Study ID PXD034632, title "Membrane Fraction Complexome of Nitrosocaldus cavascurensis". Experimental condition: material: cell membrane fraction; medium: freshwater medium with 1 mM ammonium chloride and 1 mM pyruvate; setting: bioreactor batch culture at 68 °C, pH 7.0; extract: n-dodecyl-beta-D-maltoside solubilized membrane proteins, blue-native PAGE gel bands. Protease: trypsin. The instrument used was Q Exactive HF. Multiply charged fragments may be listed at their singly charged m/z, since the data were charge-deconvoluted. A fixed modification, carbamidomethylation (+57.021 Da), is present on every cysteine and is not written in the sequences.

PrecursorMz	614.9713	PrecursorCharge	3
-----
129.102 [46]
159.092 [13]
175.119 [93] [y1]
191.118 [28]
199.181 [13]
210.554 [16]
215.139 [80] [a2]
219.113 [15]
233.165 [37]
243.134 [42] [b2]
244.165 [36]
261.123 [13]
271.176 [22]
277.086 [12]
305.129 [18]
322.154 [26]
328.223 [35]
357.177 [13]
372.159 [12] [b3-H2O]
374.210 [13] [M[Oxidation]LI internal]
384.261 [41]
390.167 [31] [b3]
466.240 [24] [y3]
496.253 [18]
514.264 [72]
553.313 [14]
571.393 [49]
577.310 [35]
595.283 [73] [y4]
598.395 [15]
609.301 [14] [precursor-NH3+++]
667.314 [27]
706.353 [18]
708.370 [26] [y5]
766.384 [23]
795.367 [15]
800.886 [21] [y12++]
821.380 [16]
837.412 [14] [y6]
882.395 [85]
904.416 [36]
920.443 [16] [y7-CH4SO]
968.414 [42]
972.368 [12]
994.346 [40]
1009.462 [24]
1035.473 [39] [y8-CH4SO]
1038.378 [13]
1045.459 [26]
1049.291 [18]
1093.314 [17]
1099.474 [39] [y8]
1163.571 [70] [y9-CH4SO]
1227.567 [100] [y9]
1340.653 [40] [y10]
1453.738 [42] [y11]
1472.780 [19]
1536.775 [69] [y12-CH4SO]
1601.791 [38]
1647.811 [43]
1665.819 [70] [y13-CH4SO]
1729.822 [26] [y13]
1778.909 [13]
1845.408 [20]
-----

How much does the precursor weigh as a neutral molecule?
Computed: 1841.892 Da. Method: (m/z − 1.00728) × 3.

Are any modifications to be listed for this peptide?
Yes. Modification list: oxidation on M3 and oxidation on M8.

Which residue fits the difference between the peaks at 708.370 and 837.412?
Between the peaks lies a gap of 129.042, matching glutamate (E), for which the residue mass is 129.043.

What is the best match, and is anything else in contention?
  IEM[Oxidation]LIKDM[Oxidation]ELEQYR - 99%

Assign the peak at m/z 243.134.
m/z 243.134 is assigned as b2, that is, the first 2 residues (IE), charge 1+.

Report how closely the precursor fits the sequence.
The calculated value is m/z 614.9707, and the resulting error is +0.9 ppm.